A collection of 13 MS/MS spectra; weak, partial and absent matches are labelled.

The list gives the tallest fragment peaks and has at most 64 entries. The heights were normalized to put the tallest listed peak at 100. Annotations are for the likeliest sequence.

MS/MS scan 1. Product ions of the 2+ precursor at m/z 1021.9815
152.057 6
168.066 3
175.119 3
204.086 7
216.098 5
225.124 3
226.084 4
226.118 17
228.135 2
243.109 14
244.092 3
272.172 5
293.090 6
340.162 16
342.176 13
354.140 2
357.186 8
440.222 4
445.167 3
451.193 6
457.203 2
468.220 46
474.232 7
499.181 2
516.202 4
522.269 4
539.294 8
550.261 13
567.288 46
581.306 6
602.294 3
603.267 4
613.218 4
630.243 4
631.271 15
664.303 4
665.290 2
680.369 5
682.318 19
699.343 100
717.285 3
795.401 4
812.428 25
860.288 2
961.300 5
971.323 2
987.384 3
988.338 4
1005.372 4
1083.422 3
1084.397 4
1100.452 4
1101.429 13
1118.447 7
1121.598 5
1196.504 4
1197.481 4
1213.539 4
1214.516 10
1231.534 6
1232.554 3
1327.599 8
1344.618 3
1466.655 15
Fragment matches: y_4 474.232, y_5 +Q 602.294, y_6 +P 699.343, y_7 +I 812.428, b_2 +NT 216.098, b_4 +ND 445.167, b_5 +A 516.202, b_6 +N 630.243, b_7 +S 717.285, b_9 +C(cam)Q 1005.372, b_10 +I 1118.447, b_11 +I 1231.534, b_12 +I 1344.618, y_3-H2O 342.176, y_4-NH3 457.203, y_6-NH3 682.318, y_7-NH3 795.401, b_5-NH3 499.181, b_6-NH3 613.218, b_8-NH3 860.288, b_9-NH3 988.338, b_10-H2O 1100.452, b_10-NH3 1101.429, b_11-H2O 1213.539, b_11-NH3 1214.516, b_12-NH3 1327.599, int PQ 226.118, int QV 228.135, int QN 243.109, int PQN 340.162, int PQNQ 468.220, int PQNQV 567.288
Candidates, best first:
1) NTNDANSC(cam)QIIIPQNQVN: 99%
Bonds covered: 11 of 17

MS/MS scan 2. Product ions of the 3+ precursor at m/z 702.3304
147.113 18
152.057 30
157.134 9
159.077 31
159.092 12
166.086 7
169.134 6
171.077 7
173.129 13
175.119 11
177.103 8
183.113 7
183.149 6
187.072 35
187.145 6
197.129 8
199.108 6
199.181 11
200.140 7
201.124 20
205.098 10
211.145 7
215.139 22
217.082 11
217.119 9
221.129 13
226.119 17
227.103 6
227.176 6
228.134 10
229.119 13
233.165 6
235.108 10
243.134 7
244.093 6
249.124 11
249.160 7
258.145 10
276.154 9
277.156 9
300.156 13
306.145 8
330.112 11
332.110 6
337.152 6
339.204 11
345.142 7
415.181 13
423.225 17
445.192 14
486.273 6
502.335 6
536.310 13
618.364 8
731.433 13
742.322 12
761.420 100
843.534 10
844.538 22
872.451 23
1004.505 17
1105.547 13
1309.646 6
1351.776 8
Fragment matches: y_1 +K 147.113, y_2 +E 276.154, y_3 +F 423.225, y_4 +L 536.310, y_6 +PQ 761.420, y_8 +DQ 1004.505, y_9 +T 1105.547, y_11 +GF 1309.646, b_2 +DA 187.072, b_3 +L 300.156, b_4 +D 415.181, y_2-H2O 258.145, y_7-NH3 872.451, a_2 159.077, int TFG 306.145, int PQL 339.204, int TDQ 345.142, int PQLF 486.273
Candidates, best first:
1) DALDMTFGFTDQPQLFEK isolated at M+2: 99%
Bonds covered: 11 of 17
Taxon: Mus musculus

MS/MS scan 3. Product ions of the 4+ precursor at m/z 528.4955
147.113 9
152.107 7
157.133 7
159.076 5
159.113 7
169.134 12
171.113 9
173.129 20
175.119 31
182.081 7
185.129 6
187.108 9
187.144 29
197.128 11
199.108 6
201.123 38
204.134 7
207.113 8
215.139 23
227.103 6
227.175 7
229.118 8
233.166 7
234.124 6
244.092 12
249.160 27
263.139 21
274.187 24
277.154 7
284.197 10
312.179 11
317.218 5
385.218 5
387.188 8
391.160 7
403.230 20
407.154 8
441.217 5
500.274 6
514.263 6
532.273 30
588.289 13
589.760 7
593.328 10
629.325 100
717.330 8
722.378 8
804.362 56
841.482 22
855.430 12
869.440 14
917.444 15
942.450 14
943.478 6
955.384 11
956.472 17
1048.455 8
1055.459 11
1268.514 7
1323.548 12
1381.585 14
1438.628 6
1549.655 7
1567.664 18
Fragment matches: y_1 +R 175.119, y_2 +V 274.187, y_3 +E 403.230, y_4 +E 532.273, y_5 +P 629.325, b_2 +IT 215.139, b_5 +GLD 500.274, b_10 1048.455, b_13 +FEG 1381.585, y_3-H2O 385.218, y_4-H2O 514.263, b_2-H2O 197.128, a_2 187.144, int TGLD 387.188, int NFE 391.160
Candidates, best first:
1) ITGLDPVEANFEGTPEEVR plus a calcium ion in place of two protons (+37.947 Da), site not determined: 90%
Taxon: Mus musculus

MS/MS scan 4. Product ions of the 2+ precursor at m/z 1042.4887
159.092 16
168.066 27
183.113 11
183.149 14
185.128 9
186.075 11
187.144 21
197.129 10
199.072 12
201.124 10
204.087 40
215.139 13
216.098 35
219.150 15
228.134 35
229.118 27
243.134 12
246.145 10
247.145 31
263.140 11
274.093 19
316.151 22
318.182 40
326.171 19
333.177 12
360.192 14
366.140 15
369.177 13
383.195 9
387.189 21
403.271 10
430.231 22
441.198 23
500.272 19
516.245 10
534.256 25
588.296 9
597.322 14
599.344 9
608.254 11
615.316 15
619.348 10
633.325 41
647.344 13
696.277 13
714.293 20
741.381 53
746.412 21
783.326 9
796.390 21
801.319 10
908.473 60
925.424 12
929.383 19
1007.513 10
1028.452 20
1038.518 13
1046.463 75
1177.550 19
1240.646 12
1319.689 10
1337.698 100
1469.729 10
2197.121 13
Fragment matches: y_2 +QV 246.145, y_3 +S 333.177, y_10 1046.463, b_2 +FV 247.145, b_3 +A 318.182, b_6 +ISD 633.325, b_7 +L 746.412, b_9 +YE 1038.518, y_2-H2O 228.134, y_2-NH3 229.118, y_3-NH3 316.151, y_10-H2O 1028.452, b_6-H2O 615.316, a_2 219.150, int PID 326.171, int AISD 387.189, int PIDD 441.198
Candidates, best first:
1) FVAISDLYEPIDDGSESQV: 90%
Bonds covered: 7 of 18
Taxon: Mus musculus

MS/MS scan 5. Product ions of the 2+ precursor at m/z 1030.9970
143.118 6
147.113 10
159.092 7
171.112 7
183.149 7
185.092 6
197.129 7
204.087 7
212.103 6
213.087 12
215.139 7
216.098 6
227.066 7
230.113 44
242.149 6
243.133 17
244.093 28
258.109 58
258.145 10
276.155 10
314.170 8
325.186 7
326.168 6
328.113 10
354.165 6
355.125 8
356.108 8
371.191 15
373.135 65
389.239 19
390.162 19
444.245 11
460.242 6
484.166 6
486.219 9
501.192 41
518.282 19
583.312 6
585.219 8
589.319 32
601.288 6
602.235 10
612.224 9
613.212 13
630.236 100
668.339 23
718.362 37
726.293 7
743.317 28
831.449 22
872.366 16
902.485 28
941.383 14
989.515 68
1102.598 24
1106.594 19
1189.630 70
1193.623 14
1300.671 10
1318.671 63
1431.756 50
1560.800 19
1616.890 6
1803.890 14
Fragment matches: y_1 +K 147.113, y_2 +E 276.155, y_3 +L 389.239, y_4 +E 518.282, y_5 +A 589.319, y_6 +E 718.362, y_7 +I 831.449, y_8 +A 902.485, y_9 +S 989.515, y_10 +L 1102.598, y_11 +S 1189.630, y_12 +E 1318.671, y_13 +L 1431.756, y_14 +E 1560.800, y_16 +DQ 1803.890, b_2 +AE(cam) 258.109, b_3 +D 373.135, b_4 +Q 501.192, b_5 +E 630.236, b_6 +L 743.317, b_7 +E 872.366, y_2-H2O 258.145, y_12-H2O 1300.671, b_3-H2O 355.125, b_4-NH3 484.166, b_5-H2O 612.224, b_5-NH3 613.212, b_6-NH3 726.293, b_8-H2O 941.383, a_2 230.113, int EL-CO 215.139, int DQ-CO 216.098, int EL 243.133, int DQ 244.093, int AIE 314.170, int QEL 371.191, int DQEL 486.219
Candidates, best first:
1) AE(cam)DQELESLSAIEAELEK: 45%
2) (cam)-AEDQELESLSAIEAELEK: 20%
These differ only in where the modification sits.

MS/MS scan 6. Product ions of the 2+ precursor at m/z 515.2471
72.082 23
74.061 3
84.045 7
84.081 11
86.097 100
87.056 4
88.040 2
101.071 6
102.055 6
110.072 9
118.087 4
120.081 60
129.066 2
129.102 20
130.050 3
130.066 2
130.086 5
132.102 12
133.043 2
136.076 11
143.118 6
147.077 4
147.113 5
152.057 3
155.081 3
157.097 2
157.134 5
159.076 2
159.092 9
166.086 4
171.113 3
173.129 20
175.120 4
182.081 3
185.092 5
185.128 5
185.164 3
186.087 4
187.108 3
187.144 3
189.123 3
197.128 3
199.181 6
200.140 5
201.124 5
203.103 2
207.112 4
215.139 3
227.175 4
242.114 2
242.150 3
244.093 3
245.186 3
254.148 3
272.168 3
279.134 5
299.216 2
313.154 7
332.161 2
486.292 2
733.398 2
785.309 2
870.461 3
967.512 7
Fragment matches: y_1 +L 132.102, y_2 +L 245.186, y_5 +PGS 486.292, b_2 +GQ 186.087, b_8 785.309, y_2-H2O 227.175, int PGS 242.114, Imm-E-H2O 84.045, Imm-L/I 86.097, Imm-N 87.056, Imm-D 88.040, Imm-Q 101.071, Imm-E 102.055
Candidates, best first:
1) GQNEDPGSLL: 45%

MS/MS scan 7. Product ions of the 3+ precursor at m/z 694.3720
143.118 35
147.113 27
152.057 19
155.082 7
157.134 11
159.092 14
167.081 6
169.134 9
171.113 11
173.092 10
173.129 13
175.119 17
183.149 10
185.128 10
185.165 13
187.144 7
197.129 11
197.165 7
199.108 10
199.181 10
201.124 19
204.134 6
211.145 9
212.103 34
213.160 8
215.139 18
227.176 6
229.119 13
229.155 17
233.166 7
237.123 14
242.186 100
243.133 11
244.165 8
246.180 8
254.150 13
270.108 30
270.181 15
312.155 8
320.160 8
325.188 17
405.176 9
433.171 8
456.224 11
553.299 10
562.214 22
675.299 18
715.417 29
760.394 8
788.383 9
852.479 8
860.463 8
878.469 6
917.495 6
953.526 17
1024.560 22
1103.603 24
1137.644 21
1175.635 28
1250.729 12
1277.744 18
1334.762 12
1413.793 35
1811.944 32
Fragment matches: y_1 +K 147.113, y_6 715.417, y_7 +H 852.479, y_8 +T 953.526, y_9 +A 1024.560, y_10 +L 1137.644, y_11 +I 1250.729, y_16 1811.944, b_2 +(cam)-VL 270.181, a_2 242.186, int PGD 270.108, int PGDY 433.171, int PTWA 456.224, int PGDYE 562.214, int PGDYEI 675.299, Imm-W 159.092
Candidates, best first:
1) (cam)-VLPGDYEILATHPTWALK: 35%

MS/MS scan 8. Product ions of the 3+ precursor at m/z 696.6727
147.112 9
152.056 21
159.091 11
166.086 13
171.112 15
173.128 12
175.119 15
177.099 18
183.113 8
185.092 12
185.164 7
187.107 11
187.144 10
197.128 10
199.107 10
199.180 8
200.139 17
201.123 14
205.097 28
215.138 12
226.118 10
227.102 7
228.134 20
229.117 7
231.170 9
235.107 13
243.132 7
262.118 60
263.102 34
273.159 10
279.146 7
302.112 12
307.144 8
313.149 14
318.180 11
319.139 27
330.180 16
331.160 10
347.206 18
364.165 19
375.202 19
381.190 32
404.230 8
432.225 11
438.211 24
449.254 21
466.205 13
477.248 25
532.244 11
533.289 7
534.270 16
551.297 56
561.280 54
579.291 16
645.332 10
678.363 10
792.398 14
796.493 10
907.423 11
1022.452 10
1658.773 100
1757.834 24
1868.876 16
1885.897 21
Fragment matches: y_1 +R 175.119, y_4 +QND 532.244, y_5 +I 645.332, y_6 +F 792.398, y_7 +D 907.423, y_13 1658.773, y_14 +V 1757.834, y_15 +Q 1885.897, b_3 +TTQ 331.160, y_15-NH3 1868.876, b_2-H2O 185.092, b_3-H2O 313.149
Candidates, best first:
1) TTQVPQYILDDFIQNDR with a sodium ion in place of a proton (+21.982 Da) (unlocalised): 90%
Taxon: Mus musculus

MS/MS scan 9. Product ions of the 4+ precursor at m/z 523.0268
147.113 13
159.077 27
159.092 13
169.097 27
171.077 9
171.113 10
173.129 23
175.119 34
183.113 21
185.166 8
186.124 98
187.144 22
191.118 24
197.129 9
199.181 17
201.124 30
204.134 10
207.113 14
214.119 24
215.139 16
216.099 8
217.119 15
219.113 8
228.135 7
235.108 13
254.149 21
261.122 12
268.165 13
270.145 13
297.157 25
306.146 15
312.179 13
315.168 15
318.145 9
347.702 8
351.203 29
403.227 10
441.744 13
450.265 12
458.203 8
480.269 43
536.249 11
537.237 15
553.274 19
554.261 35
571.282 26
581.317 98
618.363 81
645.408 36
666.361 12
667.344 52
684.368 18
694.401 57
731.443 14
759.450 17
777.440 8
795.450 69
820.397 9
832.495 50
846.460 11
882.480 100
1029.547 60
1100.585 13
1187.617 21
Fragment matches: none
Candidates, best first: unassigned

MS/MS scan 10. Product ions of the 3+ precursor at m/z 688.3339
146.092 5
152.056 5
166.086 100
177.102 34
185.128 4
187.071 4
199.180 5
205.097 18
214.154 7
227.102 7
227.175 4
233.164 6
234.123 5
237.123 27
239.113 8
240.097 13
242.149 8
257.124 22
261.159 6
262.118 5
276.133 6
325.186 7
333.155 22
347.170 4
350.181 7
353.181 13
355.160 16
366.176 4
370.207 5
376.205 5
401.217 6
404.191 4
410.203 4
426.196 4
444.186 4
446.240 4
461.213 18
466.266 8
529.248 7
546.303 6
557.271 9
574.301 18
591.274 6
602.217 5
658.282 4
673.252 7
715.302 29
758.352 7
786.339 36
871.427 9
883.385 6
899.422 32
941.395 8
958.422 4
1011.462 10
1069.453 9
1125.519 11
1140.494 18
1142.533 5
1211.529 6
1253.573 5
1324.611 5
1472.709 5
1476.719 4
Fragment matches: y_1 +F 166.086, y_2 +A 237.123, y_5 +PEQ 591.274, b_2 +GF 205.097, b_3 +Q 333.155, b_4 +Q 461.213, b_5 +I 574.301, b_13 1472.709, y_3-H2O 347.170, b_4-NH3 444.186, b_5-NH3 557.271, a_2 177.102, a_5 546.303, int LAG 242.149, int PEQ 355.160, int DHL 366.176, int QQI 370.207, int FQQ 404.191, int PEQA 426.196
Candidates, best first:
1) GFQQILAGEYDHLPEQAF: 90%
Bonds covered: 7 of 17
Taxon: Mus musculus

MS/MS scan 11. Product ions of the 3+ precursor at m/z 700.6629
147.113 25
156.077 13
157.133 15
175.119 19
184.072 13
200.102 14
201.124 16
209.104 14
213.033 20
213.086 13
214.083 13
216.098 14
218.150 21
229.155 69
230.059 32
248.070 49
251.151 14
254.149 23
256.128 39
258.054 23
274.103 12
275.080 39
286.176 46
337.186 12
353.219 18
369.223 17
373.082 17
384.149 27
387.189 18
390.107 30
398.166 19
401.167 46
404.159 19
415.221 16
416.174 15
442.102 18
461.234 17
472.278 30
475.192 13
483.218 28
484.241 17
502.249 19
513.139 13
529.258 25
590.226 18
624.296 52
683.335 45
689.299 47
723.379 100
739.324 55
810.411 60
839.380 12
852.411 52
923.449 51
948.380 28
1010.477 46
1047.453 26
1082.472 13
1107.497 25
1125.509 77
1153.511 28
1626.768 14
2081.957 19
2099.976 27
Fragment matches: y_1 +R 175.119, y_3 +PP 369.223, y_6 +PEQ 723.379, y_7 +S 810.411, y_14 1626.768, b_10 1082.472, b_11 +A 1153.511, b_13²⁺ +HS 689.299, b_3-H2O 214.083, precursor 2099.976
Candidates, best first:
1) SSGLEHDNLEAHSPEQPPR: 90%
Bonds covered: 7 of 18
Taxon: Mus musculus

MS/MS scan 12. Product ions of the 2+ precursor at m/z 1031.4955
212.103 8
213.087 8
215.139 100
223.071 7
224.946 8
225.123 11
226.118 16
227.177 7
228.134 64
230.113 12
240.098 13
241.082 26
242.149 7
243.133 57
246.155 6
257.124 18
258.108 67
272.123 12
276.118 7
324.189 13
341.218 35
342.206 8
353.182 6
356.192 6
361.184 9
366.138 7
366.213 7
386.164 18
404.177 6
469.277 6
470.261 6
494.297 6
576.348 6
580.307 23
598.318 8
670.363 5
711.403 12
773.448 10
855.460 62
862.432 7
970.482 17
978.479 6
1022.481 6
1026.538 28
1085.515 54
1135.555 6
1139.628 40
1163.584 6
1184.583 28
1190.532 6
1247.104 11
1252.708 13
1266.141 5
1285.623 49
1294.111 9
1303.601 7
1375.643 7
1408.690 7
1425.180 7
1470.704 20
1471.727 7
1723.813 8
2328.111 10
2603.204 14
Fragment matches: y_2 +AR 246.155, y_3 +D 361.184, y_7 773.448, precursor-H2O²⁺ 1022.481
Candidates, best first:
1) VN(deam)DSNC(cam)DQELLSLLVDAR: 15%
2) VNDSN(deam)C(cam)DQELLSLLVDAR: 10%
3) VNDSNC(cam)DQELLSLLVDAR isolated at M+1: 5%
Deamidation and a 13C precursor both add about 1 Da.

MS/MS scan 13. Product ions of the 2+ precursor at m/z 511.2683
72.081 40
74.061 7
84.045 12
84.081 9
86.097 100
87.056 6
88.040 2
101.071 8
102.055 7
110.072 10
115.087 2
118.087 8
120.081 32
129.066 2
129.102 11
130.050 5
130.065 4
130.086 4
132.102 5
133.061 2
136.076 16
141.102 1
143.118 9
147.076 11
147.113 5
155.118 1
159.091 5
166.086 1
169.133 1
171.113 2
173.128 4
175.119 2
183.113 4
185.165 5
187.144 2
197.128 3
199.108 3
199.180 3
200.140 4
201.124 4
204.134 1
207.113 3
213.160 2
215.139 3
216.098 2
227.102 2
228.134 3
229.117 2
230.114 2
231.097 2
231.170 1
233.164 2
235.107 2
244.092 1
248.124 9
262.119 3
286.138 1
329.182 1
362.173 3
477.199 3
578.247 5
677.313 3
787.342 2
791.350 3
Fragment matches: y_1 +V 118.087, y_2 +I 231.170, b_2 +TP 199.108, b_3 +Y 362.173, b_5 +TD 578.247, b_6 +V 677.313, b_7 +N 791.350, y_2-H2O 213.160, a_1 74.061, a_2 171.113, int NI-CO 200.140, int NI 228.134, int PYTD 477.199, Imm-V 72.081, Imm-L/I 86.097, Imm-N 87.056, Imm-D 88.040, Imm-Y 136.076
Candidates, best first:
1) TPYTDVNIV: 55%

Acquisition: Sample source (organism): Mus musculus. The study asks how deficiency of insulin-degrading enzyme (IDE) affects protein homeostasis and the unfolded protein response in pancreatic beta cells. Islets from three IDE knockout and three wild-type non-obese diabetic (NOD) mice were compared by label-free proteomics, each sample injected three times. Islets (~100 per mouse) lysed in RIPA, ethanol-precipitated, reduced/alkylated (TCEP/CAA), trypsin digested; nanoLC on 50 cm C18 column, 180 min gradient, Q Exactive Plus, top-10 data-dependent HCD, triplicate injections. Proteolytic enzyme: trypsin. Note that fragments of known charge are reported as if singly charged.